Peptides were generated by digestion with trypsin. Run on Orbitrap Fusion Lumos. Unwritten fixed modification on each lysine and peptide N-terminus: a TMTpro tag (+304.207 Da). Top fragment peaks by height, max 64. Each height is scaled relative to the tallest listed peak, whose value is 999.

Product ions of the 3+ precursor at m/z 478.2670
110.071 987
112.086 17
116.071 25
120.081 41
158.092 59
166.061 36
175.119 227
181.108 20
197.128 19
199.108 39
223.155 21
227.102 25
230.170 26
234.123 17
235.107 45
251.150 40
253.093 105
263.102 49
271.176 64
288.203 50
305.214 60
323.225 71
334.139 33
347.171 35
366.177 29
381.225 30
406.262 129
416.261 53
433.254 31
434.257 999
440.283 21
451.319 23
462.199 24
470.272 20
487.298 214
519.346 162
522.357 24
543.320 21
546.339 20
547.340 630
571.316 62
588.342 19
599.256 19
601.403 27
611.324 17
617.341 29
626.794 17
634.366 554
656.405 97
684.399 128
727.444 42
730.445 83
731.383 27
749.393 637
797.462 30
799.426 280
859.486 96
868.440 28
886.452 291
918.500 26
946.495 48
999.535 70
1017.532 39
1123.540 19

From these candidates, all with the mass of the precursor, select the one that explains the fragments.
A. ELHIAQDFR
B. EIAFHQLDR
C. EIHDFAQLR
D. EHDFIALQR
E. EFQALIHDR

Best fit: C

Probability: 99%
Peaks accounted for: imm. H 110.07; imm. R-NH3 112.09; imm. F 120.08; y1-NH3 158.09; y1 175.12; internal IH-CO 223.16; internal DF-CO 235.11; internal IH 251.15; internal HD 253.09; internal DF 263.10; y2-NH3 271.18; y2 288.20; cleaved tag 305.21; internal DFA 334.14; internal FAQ 347.17; internal IHD 366.18; a1 406.26; y3 416.26; b1 434.26; internal DFAQ 462.20; y4-NH3 470.27; y4 487.30; a2 519.35; b2 547.34; y5-NH3 617.34; y5 634.37; a3 656.41; b3 684.40; y6-H2O 731.38; y6 749.39; b4 799.43; y7-H2O 868.44; y7 886.45; a5 918.50; b5 946.50; y8 999.54; b6 1017.53